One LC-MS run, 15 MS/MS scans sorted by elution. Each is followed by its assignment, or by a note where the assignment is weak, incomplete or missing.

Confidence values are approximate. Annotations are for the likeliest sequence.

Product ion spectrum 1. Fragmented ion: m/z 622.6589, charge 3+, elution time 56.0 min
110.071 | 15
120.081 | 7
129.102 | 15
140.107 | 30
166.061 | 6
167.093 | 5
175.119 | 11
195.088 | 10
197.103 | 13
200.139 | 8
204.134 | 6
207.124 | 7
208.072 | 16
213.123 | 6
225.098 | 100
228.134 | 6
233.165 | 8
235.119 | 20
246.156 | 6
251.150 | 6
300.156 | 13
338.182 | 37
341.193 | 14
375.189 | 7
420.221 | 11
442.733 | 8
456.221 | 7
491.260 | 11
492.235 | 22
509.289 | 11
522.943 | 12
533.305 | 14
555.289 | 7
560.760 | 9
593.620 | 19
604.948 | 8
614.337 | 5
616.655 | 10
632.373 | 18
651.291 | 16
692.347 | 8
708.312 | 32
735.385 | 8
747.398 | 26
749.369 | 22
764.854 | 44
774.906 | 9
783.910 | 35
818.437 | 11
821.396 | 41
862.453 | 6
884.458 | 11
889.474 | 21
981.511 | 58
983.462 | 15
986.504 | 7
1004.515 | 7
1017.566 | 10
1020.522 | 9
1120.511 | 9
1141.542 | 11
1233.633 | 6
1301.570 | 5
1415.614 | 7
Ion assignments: y2 (204.13), y3 (341.19), y4 (456.22), y5 (555.29), y6 (692.35), y7 (749.37), y7++ (375.19), y8 (862.45), y10 (1020.52), y12 (1233.63), y14++ (735.39), y15++ (783.91), y15+++ (522.94), b2 (300.16), b9 (1004.52), y1-H2O (129.10), y15-H2O++ (774.91), b9-H2O (986.50), precursor-H2O+++ (616.66), immonium H (110.07)
Best candidate: DK[Propionyl]PHVNVGTIGHVDHGK (very likely, 90%)

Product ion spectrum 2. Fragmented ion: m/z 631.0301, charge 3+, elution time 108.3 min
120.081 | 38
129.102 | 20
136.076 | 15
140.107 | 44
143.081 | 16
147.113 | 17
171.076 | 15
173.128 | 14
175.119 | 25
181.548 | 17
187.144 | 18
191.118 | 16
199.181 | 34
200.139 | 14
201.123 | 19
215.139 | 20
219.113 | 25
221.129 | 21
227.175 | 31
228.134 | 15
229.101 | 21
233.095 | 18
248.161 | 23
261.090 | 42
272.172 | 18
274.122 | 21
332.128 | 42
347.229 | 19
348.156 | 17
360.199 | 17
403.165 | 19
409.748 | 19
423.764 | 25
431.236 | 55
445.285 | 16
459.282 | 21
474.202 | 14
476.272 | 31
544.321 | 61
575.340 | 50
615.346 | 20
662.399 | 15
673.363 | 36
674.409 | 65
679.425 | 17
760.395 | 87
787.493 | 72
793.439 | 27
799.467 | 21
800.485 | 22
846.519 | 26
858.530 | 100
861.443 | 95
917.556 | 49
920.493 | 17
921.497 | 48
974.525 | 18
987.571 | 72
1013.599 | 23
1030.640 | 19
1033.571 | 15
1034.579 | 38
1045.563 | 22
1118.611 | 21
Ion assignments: y1 (175.12), y3 (360.20), y4 (431.24), y5 (544.32), y6 (673.36), y7 (760.40), y8 (861.44), y9 (974.53), y10 (1045.56), y11++ (615.35), b2 (228.13), b5 (662.40), b6 (846.52), b6++ (423.76), b7 (917.56), b7++ (459.28), b8 (1030.64), a2 (200.14)
Best candidate: VQK[Propionyl]HLK[Propionyl]ALTSELANAR (very likely, 90%)

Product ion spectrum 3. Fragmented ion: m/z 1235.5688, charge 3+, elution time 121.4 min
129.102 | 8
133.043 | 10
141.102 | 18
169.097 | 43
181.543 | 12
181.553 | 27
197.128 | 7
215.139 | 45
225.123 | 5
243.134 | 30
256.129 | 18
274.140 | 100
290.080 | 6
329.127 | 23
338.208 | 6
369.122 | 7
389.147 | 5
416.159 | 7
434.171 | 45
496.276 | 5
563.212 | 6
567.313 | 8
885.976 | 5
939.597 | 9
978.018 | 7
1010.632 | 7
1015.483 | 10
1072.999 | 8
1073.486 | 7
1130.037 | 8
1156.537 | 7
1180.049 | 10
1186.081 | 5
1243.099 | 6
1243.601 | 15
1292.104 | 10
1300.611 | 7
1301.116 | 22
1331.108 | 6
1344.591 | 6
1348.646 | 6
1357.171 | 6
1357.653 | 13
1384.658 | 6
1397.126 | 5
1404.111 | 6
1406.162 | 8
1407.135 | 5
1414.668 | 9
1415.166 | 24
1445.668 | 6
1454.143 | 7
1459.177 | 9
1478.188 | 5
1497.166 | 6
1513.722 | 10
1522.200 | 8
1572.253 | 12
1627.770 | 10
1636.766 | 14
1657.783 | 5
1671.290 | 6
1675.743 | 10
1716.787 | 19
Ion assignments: y3 (274.14), y4 (434.17), y5 (563.21), y16 (1675.74), b2 (243.13), b14 (1445.67), b19++ (1015.48), b20++ (1073.00), b22++ (1186.08), b23++ (1243.60), b24++ (1301.12), b25++ (1357.65), b26++ (1414.67), b29++ (1522.20), y3-H2O (256.13), y4-H2O (416.16), b2-H2O (225.12), b3-H2O (338.21), b5-H2O (496.28), b6-H2O (567.31), b24-H2O++ (1292.10), b25-H2O++ (1348.65), b26-NH3++ (1406.16), b28-NH3++ (1478.19), b29-NH3++ (1513.72), b31-NH3++ (1627.77), a2 (215.14), internal-PA-CO (141.10), internal-PA (169.10), internal-EC[Carbamidomethyl] (290.08), internal-C[Carbamidomethyl]PA (329.13), internal-VEC[Carbamidomethyl] (389.15), immonium C(cam) (133.04), b26++ 13C (1415.17)
Best candidate: EILGTAQSVGC[Carbamidomethyl]N[Deamidated]VDGRHPHDIIDDINSGAVEC[Carbamidomethyl]PAS (likely, 70%); alternatively EILGTAQ[Deamidated]SVGC[Carbamidomethyl]NVDGRHPHDIIDDINSGAVEC[Carbamidomethyl]PAS (long shot, 10%); alternatively EILGTAQSVGC[Carbamidomethyl]NVDGR[Deamidated]HPHDIIDDINSGAVEC[Carbamidomethyl]PAS (long shot, 5%)
Localization is not certain.

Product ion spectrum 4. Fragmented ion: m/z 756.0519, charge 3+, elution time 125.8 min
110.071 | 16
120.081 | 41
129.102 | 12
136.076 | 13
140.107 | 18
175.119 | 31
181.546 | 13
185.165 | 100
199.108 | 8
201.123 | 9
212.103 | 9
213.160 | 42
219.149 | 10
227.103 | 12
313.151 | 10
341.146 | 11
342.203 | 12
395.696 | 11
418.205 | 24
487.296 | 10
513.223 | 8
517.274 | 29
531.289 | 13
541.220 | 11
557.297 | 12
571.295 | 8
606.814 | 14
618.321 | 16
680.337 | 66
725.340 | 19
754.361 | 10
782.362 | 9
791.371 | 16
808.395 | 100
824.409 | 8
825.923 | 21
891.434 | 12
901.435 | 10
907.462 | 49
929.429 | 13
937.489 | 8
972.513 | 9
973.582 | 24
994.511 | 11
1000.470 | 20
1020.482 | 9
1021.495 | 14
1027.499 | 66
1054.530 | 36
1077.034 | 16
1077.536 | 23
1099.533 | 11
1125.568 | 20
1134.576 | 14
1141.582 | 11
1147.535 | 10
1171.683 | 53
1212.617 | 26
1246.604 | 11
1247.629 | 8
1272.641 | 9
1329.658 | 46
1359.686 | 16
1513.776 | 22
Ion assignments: y1 (175.12), y3 (418.21), y4 (517.27), y5 (680.34), y6 (808.40), y7 (907.46), y8 (1054.53), y9 (1125.57), y10 (1272.64), y11 (1329.66), y12 (1513.78), y13++ (825.92), y17++ (1027.50), y18++ (1077.03), b2 (213.16), b8 (937.49), b9 (994.51), b10 (1141.58), b10++ (571.30), b11 (1212.62), b11++ (606.81), b12 (1359.69), y6-NH3 (791.37), y6-H2O++ (395.70), a2 (185.17), immonium H (110.07), immonium F (120.08), immonium Y (136.08), y18++ 13C (1077.54)
Best candidate: IVGC[Carbamidomethyl]SVHK[Propionyl]GFAFVQYVNER (very likely, 90%)

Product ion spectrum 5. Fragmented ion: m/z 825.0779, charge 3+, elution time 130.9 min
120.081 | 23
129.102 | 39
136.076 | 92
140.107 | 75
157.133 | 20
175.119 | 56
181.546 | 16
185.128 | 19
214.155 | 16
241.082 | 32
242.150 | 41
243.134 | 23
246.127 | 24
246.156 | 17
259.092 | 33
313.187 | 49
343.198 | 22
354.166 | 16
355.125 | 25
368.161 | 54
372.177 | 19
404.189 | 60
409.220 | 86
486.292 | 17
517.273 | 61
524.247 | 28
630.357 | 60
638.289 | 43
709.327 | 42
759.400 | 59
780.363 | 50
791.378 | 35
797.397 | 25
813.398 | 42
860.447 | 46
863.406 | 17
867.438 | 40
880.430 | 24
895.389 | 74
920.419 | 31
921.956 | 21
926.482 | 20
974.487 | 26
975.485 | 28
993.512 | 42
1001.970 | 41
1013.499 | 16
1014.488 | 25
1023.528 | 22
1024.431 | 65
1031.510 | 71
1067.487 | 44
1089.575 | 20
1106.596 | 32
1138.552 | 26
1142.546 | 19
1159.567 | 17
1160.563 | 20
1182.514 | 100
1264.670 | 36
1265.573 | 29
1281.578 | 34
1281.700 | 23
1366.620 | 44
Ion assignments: y1 (175.12), y2 (246.16), y3 (409.22), y14++ (797.40), b2 (242.15), b7 (880.43), b8 (993.51), b9 (1106.60), b11 (1264.67), b7-NH3 (863.41), b9-NH3 (1089.58), a2 (214.16), immonium F (120.08), immonium Y (136.08)
Best candidate: QLFHPEQLITGK[Carboxymethyl]EDAANNYAR (long shot, 35%); alternatively other (likely, 65%)

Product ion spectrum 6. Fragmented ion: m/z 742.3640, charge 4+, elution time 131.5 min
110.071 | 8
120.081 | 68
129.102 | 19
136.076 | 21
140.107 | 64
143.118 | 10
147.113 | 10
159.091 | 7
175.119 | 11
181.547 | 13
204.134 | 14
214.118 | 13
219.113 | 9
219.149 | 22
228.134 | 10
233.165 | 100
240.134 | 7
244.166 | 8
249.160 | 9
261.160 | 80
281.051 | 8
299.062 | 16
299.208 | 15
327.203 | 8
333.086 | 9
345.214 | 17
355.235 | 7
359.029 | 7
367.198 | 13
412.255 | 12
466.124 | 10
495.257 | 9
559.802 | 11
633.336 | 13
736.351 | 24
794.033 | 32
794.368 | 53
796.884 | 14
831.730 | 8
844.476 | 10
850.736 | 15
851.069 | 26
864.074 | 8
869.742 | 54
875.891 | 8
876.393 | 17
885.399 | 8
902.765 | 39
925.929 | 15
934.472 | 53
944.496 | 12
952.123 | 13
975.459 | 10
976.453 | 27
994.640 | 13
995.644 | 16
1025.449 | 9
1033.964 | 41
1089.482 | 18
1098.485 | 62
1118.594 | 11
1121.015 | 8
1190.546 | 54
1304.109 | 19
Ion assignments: y1 (147.11), y2 (204.13), y3 (367.20), y4 (495.26), y12++ (796.88), y14++ (925.93), y15++ (976.45), y16++ (1033.96), y17++ (1098.49), y18++ (1190.55), y18+++ (794.03), y19+++ (831.73), y20+++ (850.74), y21++ (1304.11), y21+++ (869.74), y22+++ (902.77), b2 (261.16), y1-H2O (129.10), y16-NH3++ (1025.45), y17-H2O++ (1089.48), a2 (233.17), internal-VGG (214.12), internal-GGI (228.13), internal-VGGI (327.20), internal-GIK[Propionyl] (355.24), internal-GGIK[Propionyl] (412.26), immonium H (110.07), immonium F (120.08), immonium Y (136.08), y18+++ 13C (794.37), y20+++ 13C (851.07)
Best candidate: IFVGGIK[Propionyl]EDTEEHHLRDYFEQYGK (very likely, 90%)

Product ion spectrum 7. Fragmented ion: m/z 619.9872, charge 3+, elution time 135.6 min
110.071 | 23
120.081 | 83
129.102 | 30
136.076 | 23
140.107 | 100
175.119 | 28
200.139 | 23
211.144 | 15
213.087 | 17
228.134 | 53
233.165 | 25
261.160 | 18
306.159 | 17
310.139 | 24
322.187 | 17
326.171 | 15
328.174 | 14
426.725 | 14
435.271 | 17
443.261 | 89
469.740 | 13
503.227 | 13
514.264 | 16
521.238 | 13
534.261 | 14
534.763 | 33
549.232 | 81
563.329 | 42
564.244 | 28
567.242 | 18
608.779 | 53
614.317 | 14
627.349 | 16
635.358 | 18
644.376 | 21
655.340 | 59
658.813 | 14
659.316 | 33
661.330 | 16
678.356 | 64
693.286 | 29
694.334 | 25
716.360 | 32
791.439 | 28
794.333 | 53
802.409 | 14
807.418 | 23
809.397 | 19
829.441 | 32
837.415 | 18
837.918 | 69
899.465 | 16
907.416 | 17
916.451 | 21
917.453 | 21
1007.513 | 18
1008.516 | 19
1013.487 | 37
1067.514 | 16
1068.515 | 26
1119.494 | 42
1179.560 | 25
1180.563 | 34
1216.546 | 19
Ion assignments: y1 (175.12), y2 (322.19), y3 (435.27), y4 (563.33), y5 (678.36), y6 (791.44), y8 (1007.51), y10 (1179.56), y11++ (658.81), y14++ (837.42), b8++ (469.74), b9 (1067.51), b9++ (534.26), y5-NH3 (661.33), precursor-NH3+++ (614.32), immonium H (110.07), immonium F (120.08), y8 13C (1008.52), y10 13C (1180.56)
Best candidate: K[Propionyl]PLFHGDSEIDQLFR (likely, 70%); alternatively [Propionyl]-KPLFHGDSEIDQLFR (long shot, 20%); alternatively other (long shot, 10%)
Localization is not certain.

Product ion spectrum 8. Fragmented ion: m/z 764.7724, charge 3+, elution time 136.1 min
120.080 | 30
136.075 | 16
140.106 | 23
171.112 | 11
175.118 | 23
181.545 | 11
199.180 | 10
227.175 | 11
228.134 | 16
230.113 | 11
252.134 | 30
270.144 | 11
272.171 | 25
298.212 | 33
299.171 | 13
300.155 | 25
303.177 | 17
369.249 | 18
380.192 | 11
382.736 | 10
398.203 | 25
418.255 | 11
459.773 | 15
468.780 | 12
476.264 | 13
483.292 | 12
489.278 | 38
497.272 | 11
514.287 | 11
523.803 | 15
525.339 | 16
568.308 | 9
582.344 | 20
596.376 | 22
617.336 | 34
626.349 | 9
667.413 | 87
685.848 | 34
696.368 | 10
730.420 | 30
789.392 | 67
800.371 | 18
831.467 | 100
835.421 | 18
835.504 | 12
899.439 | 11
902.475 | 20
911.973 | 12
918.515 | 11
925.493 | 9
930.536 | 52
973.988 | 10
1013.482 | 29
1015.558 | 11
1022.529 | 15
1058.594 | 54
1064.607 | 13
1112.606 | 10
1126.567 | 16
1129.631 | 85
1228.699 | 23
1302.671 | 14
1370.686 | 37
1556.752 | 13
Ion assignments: y1 (175.12), y2 (303.18), y4 (489.28), y5 (617.34), y6 (730.42), y7 (831.47), y8 (930.54), y9 (1058.59), y10 (1129.63), y11 (1228.70), b2 (298.21), b3 (369.25), b5 (525.34), b6 (596.38), b7 (667.41), b8++ (382.74), b9 (835.50), b9++ (418.26), b10++ (468.78), b11 (1064.61), b12++ (582.34), y10-NH3 (1112.61), b10-H2O++ (459.77), b11-H2O++ (523.80), internal-VA (171.11), internal-QV (228.13), internal-TQ (230.11), internal-PAT-H2O (252.13), internal-PAT (270.14), internal-QVA (299.17), internal-PATQ (398.20), internal-PATQV (497.27), internal-PATQVA (568.31)
Best candidate: LK[Propionyl]AGVAAPATQVAQVTLQSVQR (likely, 80%); alternatively other (long shot, 20%)

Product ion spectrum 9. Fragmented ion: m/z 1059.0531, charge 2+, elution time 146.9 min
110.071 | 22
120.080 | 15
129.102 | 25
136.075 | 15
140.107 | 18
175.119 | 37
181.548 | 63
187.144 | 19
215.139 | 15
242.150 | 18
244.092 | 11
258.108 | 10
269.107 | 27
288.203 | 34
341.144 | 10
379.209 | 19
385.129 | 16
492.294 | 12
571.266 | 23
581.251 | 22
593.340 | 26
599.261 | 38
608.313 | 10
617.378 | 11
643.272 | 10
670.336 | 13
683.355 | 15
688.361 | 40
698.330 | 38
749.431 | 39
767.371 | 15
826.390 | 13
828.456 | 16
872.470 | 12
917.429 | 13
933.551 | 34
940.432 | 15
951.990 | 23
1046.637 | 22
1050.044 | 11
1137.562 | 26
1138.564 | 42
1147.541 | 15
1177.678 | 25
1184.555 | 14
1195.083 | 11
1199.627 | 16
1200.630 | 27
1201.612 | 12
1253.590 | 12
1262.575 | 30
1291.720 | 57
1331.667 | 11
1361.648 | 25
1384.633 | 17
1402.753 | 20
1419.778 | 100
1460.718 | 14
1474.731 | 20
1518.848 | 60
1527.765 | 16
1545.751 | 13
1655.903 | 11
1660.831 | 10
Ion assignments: y1 (175.12), y3 (379.21), y4 (492.29), y5 (593.34), y7 (749.43), y8 (933.55), y9 (1046.64), y10 (1177.68), y11 (1291.72), y12 (1419.78), y13 (1518.85), y14 (1655.90), y14++ (828.46), y16++ (951.99), b2 (215.14), b5 (599.26), b6 (698.33), b7 (826.39), b8 (940.43), b10 (1184.56), y12-NH3 (1402.75), b5-H2O (581.25), a2 (187.14), a5 (571.27), a6 (670.34), precursor-H2O++ (1050.04), internal-K[Propionyl]G (242.15), internal-C[Carbamidomethyl]SH (385.13), immonium H (110.07), immonium F (120.08)
Best candidate: TIC[Carbamidomethyl]SHVQNMIK[Propionyl]GVTLGFR (very likely, 90%)

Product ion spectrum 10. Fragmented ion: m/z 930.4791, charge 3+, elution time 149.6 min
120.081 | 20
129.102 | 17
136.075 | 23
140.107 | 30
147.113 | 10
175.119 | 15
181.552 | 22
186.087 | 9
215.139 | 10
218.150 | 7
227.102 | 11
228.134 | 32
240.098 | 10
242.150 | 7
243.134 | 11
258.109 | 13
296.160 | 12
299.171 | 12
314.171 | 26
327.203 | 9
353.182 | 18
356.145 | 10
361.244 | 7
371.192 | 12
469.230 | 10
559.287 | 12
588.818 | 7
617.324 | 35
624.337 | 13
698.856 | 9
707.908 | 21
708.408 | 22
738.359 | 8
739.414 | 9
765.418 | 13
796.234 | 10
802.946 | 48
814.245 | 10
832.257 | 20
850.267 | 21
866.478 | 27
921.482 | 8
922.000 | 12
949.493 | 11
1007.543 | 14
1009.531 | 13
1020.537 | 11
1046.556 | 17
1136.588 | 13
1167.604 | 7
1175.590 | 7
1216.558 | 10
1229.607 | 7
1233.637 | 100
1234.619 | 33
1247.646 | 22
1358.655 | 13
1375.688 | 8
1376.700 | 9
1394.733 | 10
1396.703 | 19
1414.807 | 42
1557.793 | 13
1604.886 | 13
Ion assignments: y1 (147.11), y3 (361.24), y7 (765.42), y9 (1007.54), y10 (1136.59), y11 (1233.64), y11++ (617.32), y12 (1396.70), y12++ (698.86), y1-H2O (129.10), b12-NH3 (1376.70), internal-K[Propionyl]GE-H2O (353.18), internal-PEE (356.15), internal-K[Propionyl]GE (371.19), internal-PEEI (469.23), immonium F (120.08), immonium Y (136.08)
Best candidate: VLVSYK[Propionyl]GEN[Deamidated]KAFYPEEISSMVLTK (toss-up, 40%); alternatively other (toss-up, 60%)

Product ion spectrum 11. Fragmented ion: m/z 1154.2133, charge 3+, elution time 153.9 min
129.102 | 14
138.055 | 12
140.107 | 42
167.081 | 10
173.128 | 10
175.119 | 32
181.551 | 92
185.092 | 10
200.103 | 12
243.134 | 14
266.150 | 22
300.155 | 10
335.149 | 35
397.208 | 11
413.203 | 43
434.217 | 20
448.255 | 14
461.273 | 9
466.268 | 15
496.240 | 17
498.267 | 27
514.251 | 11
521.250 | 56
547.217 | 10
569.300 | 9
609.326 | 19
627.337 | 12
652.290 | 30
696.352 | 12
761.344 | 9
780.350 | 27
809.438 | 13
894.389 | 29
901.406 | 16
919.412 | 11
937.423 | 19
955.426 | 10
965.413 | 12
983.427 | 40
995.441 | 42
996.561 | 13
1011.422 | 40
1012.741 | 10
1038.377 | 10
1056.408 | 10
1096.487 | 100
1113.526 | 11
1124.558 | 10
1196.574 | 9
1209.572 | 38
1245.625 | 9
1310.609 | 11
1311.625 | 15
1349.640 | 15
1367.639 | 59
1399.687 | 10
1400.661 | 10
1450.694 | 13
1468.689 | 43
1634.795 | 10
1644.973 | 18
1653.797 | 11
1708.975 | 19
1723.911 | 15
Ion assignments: y1 (175.12), y2 (335.15), y3 (434.22), y4 (521.25), y5 (652.29), y6 (780.35), y7 (894.39), y8 (995.44), y9 (1096.49), y10 (1209.57), y11 (1310.61), y12 (1367.64), y13 (1468.69), y12-H2O (1349.64), y14-H2O (1634.80), b5-H2O (466.27), b7-H2O (696.35), b8-H2O (809.44), a2 (173.13), internal-PS-H2O (167.08), internal-PS (185.09), internal-DK[Propionyl] (300.16), internal-PSVE (413.20), internal-PSVET (514.25), internal-C[Carbamidomethyl]SDK[Propionyl] (547.22), internal-PSVETL (627.34)
Best candidate: SLPSVETLGC[Carbamidomethyl]TSVIC[Carbamidomethyl]SDK[Propionyl]TGTLTTNQMSVC[Carbamidomethyl]R selected as M+2 (toss-up, 40%); alternatively other (toss-up, 60%)

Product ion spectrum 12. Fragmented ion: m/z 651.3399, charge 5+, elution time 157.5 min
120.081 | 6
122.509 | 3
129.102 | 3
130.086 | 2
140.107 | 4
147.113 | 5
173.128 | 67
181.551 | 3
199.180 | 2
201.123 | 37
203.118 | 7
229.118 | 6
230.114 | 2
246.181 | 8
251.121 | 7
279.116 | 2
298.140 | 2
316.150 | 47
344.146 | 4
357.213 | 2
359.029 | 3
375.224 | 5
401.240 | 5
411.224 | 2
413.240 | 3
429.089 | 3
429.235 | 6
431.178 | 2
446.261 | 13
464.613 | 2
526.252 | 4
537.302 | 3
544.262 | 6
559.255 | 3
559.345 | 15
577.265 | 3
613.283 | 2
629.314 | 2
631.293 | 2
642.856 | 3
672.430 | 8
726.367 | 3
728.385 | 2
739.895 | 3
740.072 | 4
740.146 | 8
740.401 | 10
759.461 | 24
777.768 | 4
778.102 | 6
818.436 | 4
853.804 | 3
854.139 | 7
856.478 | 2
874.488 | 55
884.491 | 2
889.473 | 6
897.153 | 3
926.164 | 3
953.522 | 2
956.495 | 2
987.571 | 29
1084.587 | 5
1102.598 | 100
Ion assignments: y1 (147.11), y2 (246.18), y15++ (884.49), y18+++ (740.07), y19+++ (777.77), y21+++ (853.80), b2 (279.12), y1-H2O (129.10), y1-NH3 (130.09), a2 (251.12), immonium F (120.08), y19+++ 13C (778.10), y21+++ 13C (854.14)
Best candidate: FMQASEDLLK[Propionyl]EHYVDLKDRPFFAGLVK (long shot, 30%); alternatively FMQASEDLLKEHYVDLK[Propionyl]DRPFFAGLVK (long shot, 5%); alternatively other (likely, 65%)
Localization is not certain.

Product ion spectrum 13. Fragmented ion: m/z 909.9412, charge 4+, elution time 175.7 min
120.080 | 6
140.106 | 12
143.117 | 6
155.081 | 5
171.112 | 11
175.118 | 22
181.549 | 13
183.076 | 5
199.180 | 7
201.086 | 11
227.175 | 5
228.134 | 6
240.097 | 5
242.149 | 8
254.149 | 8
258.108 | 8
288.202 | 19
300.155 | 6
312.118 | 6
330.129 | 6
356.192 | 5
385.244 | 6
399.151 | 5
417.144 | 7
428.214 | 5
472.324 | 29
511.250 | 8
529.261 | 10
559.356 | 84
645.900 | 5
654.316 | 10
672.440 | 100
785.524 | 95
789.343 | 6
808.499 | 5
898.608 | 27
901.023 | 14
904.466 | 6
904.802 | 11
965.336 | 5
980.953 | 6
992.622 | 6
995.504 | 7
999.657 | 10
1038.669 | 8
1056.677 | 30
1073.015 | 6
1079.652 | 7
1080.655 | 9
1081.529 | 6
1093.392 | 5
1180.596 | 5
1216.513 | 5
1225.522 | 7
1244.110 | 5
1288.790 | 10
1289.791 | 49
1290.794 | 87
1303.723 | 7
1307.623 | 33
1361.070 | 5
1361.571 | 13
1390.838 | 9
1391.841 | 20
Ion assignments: y1 (175.12), y2 (288.20), y3 (472.32), y4 (559.36), y5 (672.44), y6 (785.52), y7 (898.61), y8 (999.66), y9 (1056.68), b2 (201.09), b3 (330.13), b8 (965.34), b9 (1093.39), b24++ (1225.52), y9-H2O (1038.67), b2-H2O (183.08), b3-H2O (312.12), b4-H2O (399.15), b24-H2O++ (1216.51), b27-H2O++ (1361.07), b27-NH3++ (1361.57), internal-LG-CO (143.12), internal-LG (171.11), internal-LL-CO (199.18), internal-LL (227.18), internal-LGG (228.13), internal-LQ (242.15), internal-ISK[Propionyl] (385.24), immonium F (120.08)
Best candidate: EAESC[Carbamidomethyl]DC[Carbamidomethyl]LQGFQLTHSLGGGTGSGMGTLLISK[Propionyl]IR (long shot, 20%); alternatively EAESC[Carbamidomethyl]DC[Carbamidomethyl]LQGFQLTHSLGGGTGSGMGTLLLSK[Propionyl]IR (long shot, 20%); alternatively other (toss-up, 60%)
I/L variants: identical fragment masses.

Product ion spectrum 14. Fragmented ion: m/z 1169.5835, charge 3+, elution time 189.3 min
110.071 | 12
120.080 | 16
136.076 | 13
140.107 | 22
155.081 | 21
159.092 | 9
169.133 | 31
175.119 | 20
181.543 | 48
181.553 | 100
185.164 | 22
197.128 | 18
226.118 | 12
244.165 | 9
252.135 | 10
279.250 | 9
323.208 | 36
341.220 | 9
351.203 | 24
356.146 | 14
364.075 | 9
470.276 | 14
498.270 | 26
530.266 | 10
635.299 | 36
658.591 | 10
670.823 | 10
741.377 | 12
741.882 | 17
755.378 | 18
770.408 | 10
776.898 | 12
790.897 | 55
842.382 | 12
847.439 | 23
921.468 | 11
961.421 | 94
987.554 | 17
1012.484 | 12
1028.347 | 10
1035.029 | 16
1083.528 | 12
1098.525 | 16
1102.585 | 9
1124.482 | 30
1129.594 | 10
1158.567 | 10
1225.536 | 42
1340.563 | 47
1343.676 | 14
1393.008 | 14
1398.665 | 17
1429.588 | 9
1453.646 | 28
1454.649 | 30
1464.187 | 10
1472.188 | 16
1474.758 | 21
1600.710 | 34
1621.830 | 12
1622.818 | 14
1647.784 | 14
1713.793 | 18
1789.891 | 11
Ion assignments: y1 (175.12), y5 (635.30), y8 (961.42), y9 (1124.48), y10 (1225.54), y11 (1340.56), y12 (1453.65), y13 (1600.71), y14 (1713.79), y24++ (1398.67), y25++ (1472.19), y29+++ (1098.53), a2 (185.16), internal-PGP (252.14), internal-VPGP (351.20), internal-PGPVF (498.27), immonium H (110.07), immonium F (120.08), immonium Y (136.08), y12 13C (1454.65)
Best candidate: LVPGPVFGSK[Propionyl]DNFHGLAIFLDTYPNDETTER selected as M+1 (toss-up, 40%); alternatively other (toss-up, 60%)

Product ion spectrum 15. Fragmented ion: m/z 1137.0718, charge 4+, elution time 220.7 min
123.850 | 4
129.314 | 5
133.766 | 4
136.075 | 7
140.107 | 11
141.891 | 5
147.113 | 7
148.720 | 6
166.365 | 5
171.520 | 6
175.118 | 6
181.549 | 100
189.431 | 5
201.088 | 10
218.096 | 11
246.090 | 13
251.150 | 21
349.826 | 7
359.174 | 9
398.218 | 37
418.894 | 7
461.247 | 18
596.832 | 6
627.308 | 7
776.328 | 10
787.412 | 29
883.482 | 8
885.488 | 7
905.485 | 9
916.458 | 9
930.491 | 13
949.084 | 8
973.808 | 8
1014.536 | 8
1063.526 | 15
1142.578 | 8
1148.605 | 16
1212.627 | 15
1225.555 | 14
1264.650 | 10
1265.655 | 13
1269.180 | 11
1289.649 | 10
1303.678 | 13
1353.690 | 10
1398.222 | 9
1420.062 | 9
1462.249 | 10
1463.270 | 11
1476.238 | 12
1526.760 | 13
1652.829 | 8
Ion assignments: y1 (147.11), y7 (787.41), y8 (916.46), y9 (1063.53), y34+++ (1289.65), b2 (251.15), b3 (398.22), b9 (1014.54), b20++ (1148.61), b21++ (1212.63), b22++ (1269.18), b26++ (1462.25), b11-H2O++ (596.83), b23-H2O++ (1303.68), b24-NH3++ (1353.69), b30-H2O++ (1652.83), internal-QMV (359.17), immonium Y (136.08)
Best candidate: IHFPLATYAPVISAEK[Carbamidomethyl]AYHEQLSVAEITNAC[Carbamidomethyl]FEPANQMVK (long shot, 25%); alternatively IHFPLATYAPVISAEKAYH[Carbamidomethyl]EQLSVAEITNAC[Carbamidomethyl]FEPANQMVK (long shot, 10%); alternatively other (likely, 65%)
Localization is not certain.

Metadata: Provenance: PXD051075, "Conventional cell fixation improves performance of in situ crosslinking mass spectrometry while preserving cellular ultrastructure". Organisms in this study: Escherichia coli and Homo sapiens. Sample conditions: strain: A549; material: cells; treatment: 4% formaldehyde fixation; dose: 1 mM labeling reagent; time: 30 min labeling; medium: Ham's F-12K with 10% FBS. Proteins were subjected to digestion with trypsin. Fragment spectra were generated by HCD and measured on Orbitrap Eclipse.